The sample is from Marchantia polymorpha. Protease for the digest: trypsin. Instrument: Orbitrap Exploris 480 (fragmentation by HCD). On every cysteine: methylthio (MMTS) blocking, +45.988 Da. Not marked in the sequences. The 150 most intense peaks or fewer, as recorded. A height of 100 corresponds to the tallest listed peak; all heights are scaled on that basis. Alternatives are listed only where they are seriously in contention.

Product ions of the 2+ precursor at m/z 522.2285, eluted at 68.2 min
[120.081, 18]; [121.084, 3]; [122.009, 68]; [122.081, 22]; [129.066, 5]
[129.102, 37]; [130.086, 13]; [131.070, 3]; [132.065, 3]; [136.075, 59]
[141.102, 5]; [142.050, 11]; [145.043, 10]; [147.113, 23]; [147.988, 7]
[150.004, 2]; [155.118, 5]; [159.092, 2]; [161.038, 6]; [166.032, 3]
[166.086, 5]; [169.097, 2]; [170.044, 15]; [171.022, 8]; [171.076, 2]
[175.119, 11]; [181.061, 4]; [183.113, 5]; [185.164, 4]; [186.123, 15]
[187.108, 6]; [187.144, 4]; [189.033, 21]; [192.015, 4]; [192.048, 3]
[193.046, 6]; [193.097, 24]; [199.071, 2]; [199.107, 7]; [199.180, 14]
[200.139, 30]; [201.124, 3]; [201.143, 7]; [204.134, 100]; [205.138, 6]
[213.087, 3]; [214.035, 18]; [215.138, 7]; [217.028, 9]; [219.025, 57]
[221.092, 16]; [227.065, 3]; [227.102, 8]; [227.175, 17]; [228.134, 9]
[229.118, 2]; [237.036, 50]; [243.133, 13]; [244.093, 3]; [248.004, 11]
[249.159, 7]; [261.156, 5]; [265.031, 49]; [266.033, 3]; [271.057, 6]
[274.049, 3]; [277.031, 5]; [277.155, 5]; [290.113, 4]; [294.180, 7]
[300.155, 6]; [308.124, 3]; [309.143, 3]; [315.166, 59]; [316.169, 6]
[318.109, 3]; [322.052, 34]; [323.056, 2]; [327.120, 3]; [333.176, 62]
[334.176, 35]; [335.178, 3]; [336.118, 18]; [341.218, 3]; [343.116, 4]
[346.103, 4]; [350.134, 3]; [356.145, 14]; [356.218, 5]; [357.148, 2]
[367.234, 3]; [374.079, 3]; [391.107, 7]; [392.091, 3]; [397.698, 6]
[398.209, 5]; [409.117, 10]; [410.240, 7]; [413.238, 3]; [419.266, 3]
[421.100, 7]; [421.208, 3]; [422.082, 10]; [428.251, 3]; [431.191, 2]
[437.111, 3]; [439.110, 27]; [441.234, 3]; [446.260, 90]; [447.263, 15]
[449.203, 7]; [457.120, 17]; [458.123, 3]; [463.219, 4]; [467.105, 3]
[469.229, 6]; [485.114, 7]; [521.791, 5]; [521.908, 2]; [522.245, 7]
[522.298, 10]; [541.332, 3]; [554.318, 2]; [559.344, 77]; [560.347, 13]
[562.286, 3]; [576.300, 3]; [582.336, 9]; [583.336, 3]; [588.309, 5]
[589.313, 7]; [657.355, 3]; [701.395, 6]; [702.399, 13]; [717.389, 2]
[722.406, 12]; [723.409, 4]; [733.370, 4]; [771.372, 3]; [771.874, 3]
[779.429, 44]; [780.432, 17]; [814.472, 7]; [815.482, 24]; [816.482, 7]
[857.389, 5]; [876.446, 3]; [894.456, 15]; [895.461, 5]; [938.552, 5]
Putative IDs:
- CDGYILEGK (confidence 99%)
Modifications: only the fixed ones; Cleavages seen: 8 of 8; Protein match: 40S ribosomal protein S8 (AXG93_4343s1180, A0A176VVF4); Residues: 190-198; Observed mass: 1042.442 Da; Residues whose order the peaks leave open: none
Assigned peaks:
* 122.009 = a1
* 129.102 = y1-H2O
* 130.086 = y1-NH3
* 136.075 = immonium Y
* 147.113 = y1
* 186.123 = y2-H2O
* 187.108 = y2-NH3
* 193.097 = internal GY-CO
* 199.180 = internal IL-CO
* 204.134 = y2
* 205.138 = y2 M+1
* 215.138 = internal LE-CO
* 221.092 = internal GY
* 227.175 = internal IL
* 237.036 = a2
* 243.133 = internal LE
* 249.159 = internal YI-CO
* 265.031 = b2
* 266.033 = b2 M+1
* 277.155 = internal YI
* 300.155 = internal LEG
* 315.166 = y3-H2O
* 316.169 = y3-H2O M+1
* 322.052 = b3
* 323.056 = b3 M+1
* 333.176 = y3
* 334.176 = internal GYI
* 335.178 = internal GYI M+1
* 336.118 = internal DGY
* 356.218 = internal ILE
* 413.238 = internal ILEG
* 428.251 = y4-H2O
* 446.260 = y4
* 447.263 = internal GYIL
* 449.203 = internal DGYI
* 457.120 = a4
* 458.123 = a4 M+1
* 467.105 = b4-H2O
* 485.114 = b4
* 541.332 = y5-H2O
* 559.344 = y5
* 560.347 = y5 M+1
* 722.406 = y6
* 723.409 = y6 M+1
* 779.429 = y7
* 780.432 = y7 M+1
* 876.446 = y8-H2O
* 894.456 = y8
* 895.461 = y8 M+1
Likely also present: NILLNEGIR [z=2] - y1 175.119, b2 228.134, b3 341.218, y5 588.309, y6 701.395, y7 814.472